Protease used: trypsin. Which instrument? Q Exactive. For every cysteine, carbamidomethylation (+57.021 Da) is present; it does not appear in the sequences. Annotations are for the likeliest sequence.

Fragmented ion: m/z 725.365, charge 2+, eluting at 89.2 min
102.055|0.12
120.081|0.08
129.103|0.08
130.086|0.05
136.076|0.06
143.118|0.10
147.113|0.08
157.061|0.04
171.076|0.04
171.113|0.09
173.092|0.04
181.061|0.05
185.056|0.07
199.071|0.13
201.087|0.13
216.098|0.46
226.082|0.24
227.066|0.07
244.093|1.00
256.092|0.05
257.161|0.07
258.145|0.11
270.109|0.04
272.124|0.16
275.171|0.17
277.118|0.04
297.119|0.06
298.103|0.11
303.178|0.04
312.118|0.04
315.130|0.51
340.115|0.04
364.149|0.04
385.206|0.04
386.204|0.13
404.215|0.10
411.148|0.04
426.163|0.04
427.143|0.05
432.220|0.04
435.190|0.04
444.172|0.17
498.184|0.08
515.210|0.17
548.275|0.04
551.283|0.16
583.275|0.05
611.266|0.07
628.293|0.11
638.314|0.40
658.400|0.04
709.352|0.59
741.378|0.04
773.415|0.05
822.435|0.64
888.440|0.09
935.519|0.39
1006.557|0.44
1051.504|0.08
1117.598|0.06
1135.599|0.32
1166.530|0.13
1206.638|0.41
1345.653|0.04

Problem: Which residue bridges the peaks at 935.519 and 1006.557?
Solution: The separation is 71.038, consistent with alanine (A) at residue mass 71.037.

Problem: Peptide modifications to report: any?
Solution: No, none.

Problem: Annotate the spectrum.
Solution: y1 = 147.113 | y2 = 275.171 | y3 = 404.215 | y4 = 551.283 | y5 = 638.314 | y6 = 709.352 | y7 = 822.435 | y8 = 935.519 | y9 = 1006.557 | y10 = 1135.599 | y11 = 1206.638 | b2 = 244.093 | b3 = 315.130 | b4 = 444.172 | b5 = 515.210 | b6 = 628.293 | b7 = 741.378 | y1-H2O = 129.103 | y1-NH3 = 130.086 | y2-H2O = 257.161 | y2-NH3 = 258.145 | y3-H2O = 386.204 | y10-H2O = 1117.598 | b2-H2O = 226.082 | b2-NH3 = 227.066 | b3-H2O = 297.119 | b3-NH3 = 298.103 | b4-H2O = 426.163 | b4-NH3 = 427.143 | b5-NH3 = 498.184 | b6-NH3 = 611.266 | a2 = 216.098 | int(EA-CO) = 173.092 | int(EA) = 201.087 | int(AEA) = 272.124 | int(FE) = 277.118 | int(SFE) = 364.149 | int(AEAL) = 385.206 | int(ASFE) = 435.190 | imm(E) = 102.055 | imm(F) = 120.081

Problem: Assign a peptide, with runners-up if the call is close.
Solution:
  NEAEALLASFEQK | 99%

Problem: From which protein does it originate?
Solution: ATP synthase subunit b (atpF, A0ABX6EFT6, Methylocystis rosea), residues 52 to 64.

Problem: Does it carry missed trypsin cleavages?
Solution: None were missed.